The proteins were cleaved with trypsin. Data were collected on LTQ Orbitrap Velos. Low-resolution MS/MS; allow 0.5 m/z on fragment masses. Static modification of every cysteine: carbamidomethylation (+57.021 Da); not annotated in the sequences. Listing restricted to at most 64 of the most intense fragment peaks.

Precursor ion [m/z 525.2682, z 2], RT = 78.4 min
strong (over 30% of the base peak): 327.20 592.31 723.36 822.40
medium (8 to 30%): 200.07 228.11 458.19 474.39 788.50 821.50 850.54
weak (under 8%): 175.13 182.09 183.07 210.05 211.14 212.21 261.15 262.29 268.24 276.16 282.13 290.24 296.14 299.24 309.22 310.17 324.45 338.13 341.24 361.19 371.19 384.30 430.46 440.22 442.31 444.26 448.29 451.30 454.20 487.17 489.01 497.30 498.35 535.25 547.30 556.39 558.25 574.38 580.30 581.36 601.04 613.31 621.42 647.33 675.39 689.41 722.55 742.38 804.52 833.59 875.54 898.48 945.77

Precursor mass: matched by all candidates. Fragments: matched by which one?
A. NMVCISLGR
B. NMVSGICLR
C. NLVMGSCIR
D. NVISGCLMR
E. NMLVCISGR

Option C. b and y ions matched: 3 for A, 6 for B, 11 for C, 5 for D and 5 for E.

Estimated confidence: confident
Assigned peaks:
* 175.13 = y1
* 200.07 = a2
* 210.05 = b2-H2O
* 211.14 = b2-NH3
* 228.11 = b2
* 299.24 = a3
* 309.22 = b3-H2O
* 310.17 = b3-NH3
* 327.20 = b3
* 440.22 = b4-H2O
* 448.29 = y3
* 458.19 = b4
* 497.30 = b5-H2O
* 535.25 = y4
* 592.31 = y5
* 723.36 = y6
* 822.40 = y7
* 875.54 = b8